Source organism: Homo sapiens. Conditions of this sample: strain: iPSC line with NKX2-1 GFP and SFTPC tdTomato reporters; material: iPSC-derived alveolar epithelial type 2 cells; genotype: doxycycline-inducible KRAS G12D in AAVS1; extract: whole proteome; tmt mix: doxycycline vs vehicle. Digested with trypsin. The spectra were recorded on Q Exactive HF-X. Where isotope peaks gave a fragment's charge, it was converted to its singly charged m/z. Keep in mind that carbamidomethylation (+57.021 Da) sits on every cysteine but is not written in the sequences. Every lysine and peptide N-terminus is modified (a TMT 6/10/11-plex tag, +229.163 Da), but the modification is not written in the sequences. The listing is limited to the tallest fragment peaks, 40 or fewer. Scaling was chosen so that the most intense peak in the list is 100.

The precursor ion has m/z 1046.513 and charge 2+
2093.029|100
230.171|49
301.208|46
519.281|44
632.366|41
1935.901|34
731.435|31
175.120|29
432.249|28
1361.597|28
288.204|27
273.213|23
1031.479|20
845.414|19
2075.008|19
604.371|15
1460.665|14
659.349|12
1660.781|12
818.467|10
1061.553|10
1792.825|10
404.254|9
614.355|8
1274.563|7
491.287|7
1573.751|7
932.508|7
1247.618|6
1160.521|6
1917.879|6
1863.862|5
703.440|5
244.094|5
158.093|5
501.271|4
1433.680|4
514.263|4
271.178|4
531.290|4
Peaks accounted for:
y1 175.120
y2 288.204
y4 531.290
y5 659.349
y7 845.414
y9 1031.479
y10 1160.521
y11 1274.563
y12 1361.597
y13 1460.665
y14 1573.751
y15 1660.781
b1 301.208
b2 432.249
b3 519.281
b4 632.366
b5 731.435
b6 818.467
b7 932.508
b8 1061.553
b10 1247.618
b12 1433.680
y1-NH3 158.093
y2-NH3 271.178
y4-NH3 514.263
b3-H2O 501.271
b4-H2O 614.355
a1 273.213
a2 404.254
a3 491.287
a4 604.371
a5 703.440
NE internal 244.094
cleaved tag 230.171
ID: AMSLVSNEGEGEQNEIR
Estimated probability: 0.99
Intensity explained: 76%
Organism: Homo sapiens
Measured neutral mass: 2091.011 Da